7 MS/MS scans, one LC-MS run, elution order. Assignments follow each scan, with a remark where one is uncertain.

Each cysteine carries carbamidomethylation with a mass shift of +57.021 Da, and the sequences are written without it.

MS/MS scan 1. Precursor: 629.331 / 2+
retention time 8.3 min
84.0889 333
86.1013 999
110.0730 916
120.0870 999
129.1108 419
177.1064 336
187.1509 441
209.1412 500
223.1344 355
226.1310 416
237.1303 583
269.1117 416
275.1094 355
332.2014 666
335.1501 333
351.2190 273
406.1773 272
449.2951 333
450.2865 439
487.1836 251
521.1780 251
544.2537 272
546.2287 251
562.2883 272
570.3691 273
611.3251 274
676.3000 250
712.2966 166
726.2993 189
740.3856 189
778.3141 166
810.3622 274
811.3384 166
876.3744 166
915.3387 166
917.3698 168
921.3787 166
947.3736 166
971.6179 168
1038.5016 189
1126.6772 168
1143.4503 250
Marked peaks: none made
Suggested sequence: unassigned

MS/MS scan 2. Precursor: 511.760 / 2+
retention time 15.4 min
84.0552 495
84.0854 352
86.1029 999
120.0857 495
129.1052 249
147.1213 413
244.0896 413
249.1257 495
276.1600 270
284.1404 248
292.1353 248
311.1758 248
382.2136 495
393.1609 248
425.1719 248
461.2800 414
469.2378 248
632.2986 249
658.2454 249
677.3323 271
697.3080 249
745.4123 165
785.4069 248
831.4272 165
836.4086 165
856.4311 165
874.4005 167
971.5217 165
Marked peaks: none made
Suggested sequence: no confident match

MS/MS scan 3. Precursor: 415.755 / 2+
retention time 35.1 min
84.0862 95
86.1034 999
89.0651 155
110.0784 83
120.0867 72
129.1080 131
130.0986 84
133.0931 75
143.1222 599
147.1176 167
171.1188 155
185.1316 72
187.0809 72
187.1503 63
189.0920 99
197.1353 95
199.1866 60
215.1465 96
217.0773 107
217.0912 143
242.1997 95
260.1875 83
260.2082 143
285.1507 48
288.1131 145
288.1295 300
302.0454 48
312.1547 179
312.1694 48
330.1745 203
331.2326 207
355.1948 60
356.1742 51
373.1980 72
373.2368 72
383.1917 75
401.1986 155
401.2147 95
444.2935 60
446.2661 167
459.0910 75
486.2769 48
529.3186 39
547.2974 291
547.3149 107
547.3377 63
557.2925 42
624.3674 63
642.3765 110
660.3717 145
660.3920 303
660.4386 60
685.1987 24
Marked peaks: {"147.12": "y1 +K", "260.19": "y2 +L", "331.23": "y3 +A", "446.27": "y4 +D", "547.31": "y5 +T", "660.39": "y6 +L", "171.12": "b2 +GL", "529.32": "y5-H2O", "642.38": "y6-H2O", "143.12": "a2", "312.15": "LTD-H2O internal", "330.17": "LTD internal"}
Suggested sequence: GLLTDALK - 95%
Mods: none
Theoretical neutral mass: 829.4909 Da
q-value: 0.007

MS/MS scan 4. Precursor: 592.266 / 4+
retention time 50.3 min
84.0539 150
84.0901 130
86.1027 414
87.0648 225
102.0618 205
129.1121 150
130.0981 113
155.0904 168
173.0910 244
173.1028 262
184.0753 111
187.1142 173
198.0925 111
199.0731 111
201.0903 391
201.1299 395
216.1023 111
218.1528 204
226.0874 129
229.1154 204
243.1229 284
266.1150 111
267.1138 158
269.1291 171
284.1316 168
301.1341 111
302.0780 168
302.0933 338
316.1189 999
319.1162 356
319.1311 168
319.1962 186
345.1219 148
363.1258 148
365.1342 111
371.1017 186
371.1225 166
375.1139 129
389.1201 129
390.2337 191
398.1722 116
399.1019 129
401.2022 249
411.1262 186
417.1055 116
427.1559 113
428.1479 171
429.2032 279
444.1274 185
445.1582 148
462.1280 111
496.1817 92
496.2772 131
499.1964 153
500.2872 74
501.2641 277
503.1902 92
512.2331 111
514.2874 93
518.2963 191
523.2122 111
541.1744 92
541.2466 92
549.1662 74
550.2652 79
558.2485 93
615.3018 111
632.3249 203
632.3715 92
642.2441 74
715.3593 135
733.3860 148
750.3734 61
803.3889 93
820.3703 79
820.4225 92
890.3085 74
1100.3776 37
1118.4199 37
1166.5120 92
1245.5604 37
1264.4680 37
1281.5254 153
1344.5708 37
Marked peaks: none made
Suggested sequence: unidentified

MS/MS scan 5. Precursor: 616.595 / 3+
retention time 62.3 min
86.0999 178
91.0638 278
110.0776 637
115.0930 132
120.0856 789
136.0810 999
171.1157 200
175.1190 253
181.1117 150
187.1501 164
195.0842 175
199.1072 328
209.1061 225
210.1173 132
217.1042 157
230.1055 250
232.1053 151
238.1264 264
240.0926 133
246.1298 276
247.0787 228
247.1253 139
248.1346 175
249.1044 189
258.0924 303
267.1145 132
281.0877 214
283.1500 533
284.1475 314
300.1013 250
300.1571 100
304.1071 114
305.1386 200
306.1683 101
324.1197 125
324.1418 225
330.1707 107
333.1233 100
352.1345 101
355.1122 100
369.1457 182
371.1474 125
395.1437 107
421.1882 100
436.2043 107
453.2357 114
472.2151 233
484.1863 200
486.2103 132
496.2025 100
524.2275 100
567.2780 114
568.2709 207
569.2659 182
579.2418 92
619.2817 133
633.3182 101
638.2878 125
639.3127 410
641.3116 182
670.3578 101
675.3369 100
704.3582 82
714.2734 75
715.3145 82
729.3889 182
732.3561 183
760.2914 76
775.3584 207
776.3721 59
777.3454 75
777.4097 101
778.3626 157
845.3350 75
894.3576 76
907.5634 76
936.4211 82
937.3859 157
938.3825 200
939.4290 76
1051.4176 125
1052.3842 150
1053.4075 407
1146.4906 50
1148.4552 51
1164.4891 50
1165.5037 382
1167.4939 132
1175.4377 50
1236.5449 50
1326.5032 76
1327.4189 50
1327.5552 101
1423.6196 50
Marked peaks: none made
Suggested sequence: no reliable match

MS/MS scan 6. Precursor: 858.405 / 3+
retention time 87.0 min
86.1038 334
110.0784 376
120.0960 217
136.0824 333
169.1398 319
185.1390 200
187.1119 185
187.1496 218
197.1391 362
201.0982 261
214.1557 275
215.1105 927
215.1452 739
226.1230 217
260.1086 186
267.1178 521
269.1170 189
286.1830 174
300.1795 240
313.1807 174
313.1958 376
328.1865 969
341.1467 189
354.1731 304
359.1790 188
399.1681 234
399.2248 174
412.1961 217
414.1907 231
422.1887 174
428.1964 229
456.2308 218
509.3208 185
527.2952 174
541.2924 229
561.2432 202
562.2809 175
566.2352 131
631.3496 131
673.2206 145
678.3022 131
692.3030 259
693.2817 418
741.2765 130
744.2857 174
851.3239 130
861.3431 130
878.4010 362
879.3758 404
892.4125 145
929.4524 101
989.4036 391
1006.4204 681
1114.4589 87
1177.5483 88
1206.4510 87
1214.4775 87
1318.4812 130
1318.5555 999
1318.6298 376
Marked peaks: none made
Suggested sequence: no confident match

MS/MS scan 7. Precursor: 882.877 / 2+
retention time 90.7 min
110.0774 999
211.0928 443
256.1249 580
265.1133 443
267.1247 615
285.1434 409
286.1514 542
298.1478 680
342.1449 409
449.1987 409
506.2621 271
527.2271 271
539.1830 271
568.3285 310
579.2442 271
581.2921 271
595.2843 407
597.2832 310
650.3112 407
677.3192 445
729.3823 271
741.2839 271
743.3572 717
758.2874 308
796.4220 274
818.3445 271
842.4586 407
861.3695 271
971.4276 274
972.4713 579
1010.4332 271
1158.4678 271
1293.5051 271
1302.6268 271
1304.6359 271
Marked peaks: none made
Suggested sequence: no peptide assigned

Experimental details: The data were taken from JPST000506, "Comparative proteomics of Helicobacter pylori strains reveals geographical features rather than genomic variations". Digestion enzyme: trypsin.